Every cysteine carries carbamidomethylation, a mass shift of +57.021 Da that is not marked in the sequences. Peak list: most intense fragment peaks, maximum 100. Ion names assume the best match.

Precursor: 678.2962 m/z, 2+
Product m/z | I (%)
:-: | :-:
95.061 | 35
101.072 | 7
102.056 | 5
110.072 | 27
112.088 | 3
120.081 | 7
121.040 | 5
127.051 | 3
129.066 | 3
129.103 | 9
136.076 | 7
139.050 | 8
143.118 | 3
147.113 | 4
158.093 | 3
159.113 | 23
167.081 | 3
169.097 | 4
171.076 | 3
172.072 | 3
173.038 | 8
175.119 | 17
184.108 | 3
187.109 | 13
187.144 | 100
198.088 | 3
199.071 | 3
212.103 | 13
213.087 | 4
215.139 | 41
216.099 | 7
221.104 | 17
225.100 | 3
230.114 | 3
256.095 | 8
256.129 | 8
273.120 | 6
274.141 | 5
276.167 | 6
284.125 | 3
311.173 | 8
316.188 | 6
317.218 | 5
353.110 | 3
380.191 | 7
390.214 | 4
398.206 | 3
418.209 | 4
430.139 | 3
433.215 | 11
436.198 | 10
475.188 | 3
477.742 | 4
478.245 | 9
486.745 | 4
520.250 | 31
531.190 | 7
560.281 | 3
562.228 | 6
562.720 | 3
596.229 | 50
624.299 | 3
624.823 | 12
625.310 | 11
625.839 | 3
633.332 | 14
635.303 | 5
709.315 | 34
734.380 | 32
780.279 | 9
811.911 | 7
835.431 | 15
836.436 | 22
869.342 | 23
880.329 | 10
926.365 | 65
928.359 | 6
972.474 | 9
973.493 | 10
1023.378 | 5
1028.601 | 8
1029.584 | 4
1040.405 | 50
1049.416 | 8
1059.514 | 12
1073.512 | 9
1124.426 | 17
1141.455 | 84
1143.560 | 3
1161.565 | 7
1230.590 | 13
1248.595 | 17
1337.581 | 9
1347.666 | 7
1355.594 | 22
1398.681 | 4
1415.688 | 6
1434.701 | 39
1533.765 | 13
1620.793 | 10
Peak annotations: y1 (175.12); y2 (276.17); y3 (436.20); y4 (596.23); y5 (709.32); y6 (869.34); y7 (926.37); y8 (1040.41); y9 (1141.46); b2 (215.14); b3 (316.19); y1-NH3 (158.09); y8-NH3 (1023.38); y9-NH3 (1124.43); y9-H2O^2 (562.23); y9-NH3^2 (562.72); a2 (187.14); prec (1355.59); internal-NG (172.07); internal-TN-H2O (198.09); internal-TN (216.10); internal-TNG (273.12); immonium R-NH3 (112.09)
Likeliest peptide: TLTNGCICCTR, 99%
PTMs: only the fixed ones
Calculated monoisotopic mass: 1354.5792 Da
Error: -1.0 ppm
Explained intensity: 45%
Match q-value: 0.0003
Observed mass: 1354.578 Da

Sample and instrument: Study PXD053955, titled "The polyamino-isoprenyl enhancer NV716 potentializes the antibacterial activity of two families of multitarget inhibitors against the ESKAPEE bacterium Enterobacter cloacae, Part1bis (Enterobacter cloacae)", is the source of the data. Sample from Enterobacter cloacae. Recorded for this sample: strain: ATCC 23355; material: cell lysate; extract: streptavidin enrichment of click-labelled proteins. Protease for the digest: trypsin. For these measurements the instrument was Q Exactive Plus. The peak lists were processed by MaxQuant, which moves fragments of known charge to their 1+ m/z.